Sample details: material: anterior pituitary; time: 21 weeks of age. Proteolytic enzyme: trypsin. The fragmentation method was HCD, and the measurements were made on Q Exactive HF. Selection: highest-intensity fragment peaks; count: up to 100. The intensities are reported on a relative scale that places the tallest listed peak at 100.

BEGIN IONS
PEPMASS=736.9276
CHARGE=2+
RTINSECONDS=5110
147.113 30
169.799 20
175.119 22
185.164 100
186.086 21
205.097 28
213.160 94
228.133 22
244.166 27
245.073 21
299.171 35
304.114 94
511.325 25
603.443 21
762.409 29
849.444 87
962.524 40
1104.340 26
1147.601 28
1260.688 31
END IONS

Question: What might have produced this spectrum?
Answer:
1. VILNALSGFISNPK | 99%

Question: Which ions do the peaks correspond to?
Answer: y1 147.113, a2 185.164, int. NA 186.086, int. GF 205.097, b2 213.160, int. LN 228.133, y2 244.166, int. LNA 299.171, b5 511.325, y7 762.409, y8 849.444, y9 962.524, y11 1147.601, y12 1260.688

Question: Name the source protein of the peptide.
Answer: Torsin-1A (TOR1A, A0A3Q1MQM0), residues 118 to 131.

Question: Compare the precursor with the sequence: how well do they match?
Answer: Calculated m/z: 736.9272; error: +0.5 ppm.